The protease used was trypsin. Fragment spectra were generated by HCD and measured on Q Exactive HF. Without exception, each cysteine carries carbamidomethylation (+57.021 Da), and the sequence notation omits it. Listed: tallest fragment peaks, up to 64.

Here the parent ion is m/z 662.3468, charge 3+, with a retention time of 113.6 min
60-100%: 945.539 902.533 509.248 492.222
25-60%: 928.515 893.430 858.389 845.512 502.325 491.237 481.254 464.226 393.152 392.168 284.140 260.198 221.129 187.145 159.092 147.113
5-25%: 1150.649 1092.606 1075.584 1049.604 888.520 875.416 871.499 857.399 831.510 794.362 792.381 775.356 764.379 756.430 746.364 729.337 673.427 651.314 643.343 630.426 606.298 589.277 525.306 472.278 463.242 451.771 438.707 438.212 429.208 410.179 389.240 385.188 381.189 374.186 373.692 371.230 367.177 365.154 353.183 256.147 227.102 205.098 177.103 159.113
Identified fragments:
mz,ion
147.113,y(1)
260.198,y(2)
389.240,y(3)
502.325,y(4)
630.426,y(5)
845.512,y(8)
902.533,y(9)
451.771,y(9)^2+
1049.604,y(10)
525.306,y(10)^2+
1150.649,y(11)
371.230,y(3)-H2O
472.278,int(TKLE)
492.222,int(WTFG)
159.092,imm W
Candidate peptides:
- (-17.03)-QFYNLWTFGGGTKLEIK: 99%
Modifications: cyclisation to pyroglutamate on the N-terminus | Elemental formula: C96H137N21O25 | Monoisotopic mass: 1984.0094 Da | Error: +4.6 ppm | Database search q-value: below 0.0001 | Residues whose order the peaks leave open: Q1-W6, G10-T12